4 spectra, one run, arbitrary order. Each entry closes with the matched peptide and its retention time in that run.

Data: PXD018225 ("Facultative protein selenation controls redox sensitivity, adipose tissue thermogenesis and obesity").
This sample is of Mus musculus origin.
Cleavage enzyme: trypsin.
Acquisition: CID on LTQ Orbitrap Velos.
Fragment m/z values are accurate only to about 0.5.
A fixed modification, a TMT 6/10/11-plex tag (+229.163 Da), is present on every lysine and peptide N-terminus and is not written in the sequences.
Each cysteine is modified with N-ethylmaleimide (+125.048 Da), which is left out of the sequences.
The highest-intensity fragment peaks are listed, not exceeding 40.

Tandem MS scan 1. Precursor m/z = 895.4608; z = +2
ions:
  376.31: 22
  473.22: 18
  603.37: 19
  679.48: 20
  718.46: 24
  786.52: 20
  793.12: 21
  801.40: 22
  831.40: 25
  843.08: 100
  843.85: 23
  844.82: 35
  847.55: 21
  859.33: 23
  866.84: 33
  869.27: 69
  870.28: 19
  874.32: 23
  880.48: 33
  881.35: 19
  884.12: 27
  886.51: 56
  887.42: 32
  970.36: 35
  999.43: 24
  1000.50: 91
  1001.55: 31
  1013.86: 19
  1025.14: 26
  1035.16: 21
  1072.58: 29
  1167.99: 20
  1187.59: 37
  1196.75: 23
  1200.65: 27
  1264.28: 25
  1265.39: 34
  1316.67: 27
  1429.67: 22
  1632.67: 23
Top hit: MIECIQQLSQSR [very strong]
Peak labels: b3 = 603.37 | y6 = 718.46 | b4 = 831.40 | prec-H2O++ = 886.51 | b6 = 1072.58 | y9 = 1187.59 | b7 = 1200.65 | y10 = 1316.67 | y11 = 1429.67
Elution time: 77.8 minutes

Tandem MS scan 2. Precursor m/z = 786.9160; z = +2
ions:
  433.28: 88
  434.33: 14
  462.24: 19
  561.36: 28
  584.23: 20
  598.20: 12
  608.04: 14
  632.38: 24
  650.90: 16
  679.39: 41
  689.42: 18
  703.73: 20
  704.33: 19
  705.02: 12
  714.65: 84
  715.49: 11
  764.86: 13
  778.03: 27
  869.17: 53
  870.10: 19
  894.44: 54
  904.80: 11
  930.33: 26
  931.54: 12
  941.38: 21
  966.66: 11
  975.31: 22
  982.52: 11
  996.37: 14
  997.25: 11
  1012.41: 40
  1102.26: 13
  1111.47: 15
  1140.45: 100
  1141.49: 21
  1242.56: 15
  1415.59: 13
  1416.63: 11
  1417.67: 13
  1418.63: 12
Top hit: TMVAFDMDGK [very strong]
Peak labels: y2 = 433.28 | b2 = 462.24 | b3 = 561.36 | b4 = 632.38 | y4 = 679.39 | prec-H2O++ = 778.03 | b6 = 894.44 | y6 = 941.38 | y7 = 1012.41 | y8 = 1111.47 | b8 = 1140.45 | b8 iso1 = 1141.49 | y9 = 1242.56
Elution time: 52.8 minutes

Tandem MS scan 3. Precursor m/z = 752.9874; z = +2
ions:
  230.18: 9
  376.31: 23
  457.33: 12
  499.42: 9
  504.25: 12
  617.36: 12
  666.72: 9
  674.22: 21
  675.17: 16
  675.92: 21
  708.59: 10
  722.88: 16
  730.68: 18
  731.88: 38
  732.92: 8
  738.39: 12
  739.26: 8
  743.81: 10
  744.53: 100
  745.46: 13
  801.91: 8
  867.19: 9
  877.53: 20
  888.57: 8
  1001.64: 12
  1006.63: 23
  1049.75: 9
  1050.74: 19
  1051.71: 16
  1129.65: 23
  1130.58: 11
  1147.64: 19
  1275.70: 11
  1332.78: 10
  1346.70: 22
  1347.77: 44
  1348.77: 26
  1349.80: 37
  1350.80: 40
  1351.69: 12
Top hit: IREFILQK [very strong]
Peak labels: y1 = 376.31 | b2 = 499.42 | y2 = 504.25 | y3 = 617.36 | prec-H2O++ = 743.81 | y5 = 877.53 | b5 = 888.57 | b6 = 1001.64 | y6 = 1006.63 | b7 = 1129.65 | b7 iso1 = 1130.58
Elution time: 41.5 minutes

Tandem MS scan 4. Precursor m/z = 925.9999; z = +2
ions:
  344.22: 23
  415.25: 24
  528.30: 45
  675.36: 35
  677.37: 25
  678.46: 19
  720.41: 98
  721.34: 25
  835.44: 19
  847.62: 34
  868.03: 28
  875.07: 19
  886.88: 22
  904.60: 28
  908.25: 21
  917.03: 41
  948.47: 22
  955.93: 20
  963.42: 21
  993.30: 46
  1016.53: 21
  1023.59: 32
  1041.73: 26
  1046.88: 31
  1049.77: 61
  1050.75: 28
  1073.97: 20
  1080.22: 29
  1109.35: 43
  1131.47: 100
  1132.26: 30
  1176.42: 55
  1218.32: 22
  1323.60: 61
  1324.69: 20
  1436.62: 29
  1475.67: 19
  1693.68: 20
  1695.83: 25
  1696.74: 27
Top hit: NALFCLDSAWK [very strong]
Peak labels: b1 = 344.22 | b2 = 415.25 | b3 = 528.30 | b4 = 675.36 | y4 = 720.41 | y4 iso1 = 721.34 | y5 = 835.44 | prec-H2O++ = 917.03 | y6 = 948.47 | b6 = 1016.53 | b7 = 1131.47 | y7 = 1176.42 | y8 = 1323.60 | y8 iso1 = 1324.69 | y9 = 1436.62 | b10 = 1475.67
Elution time: 102.7 minutes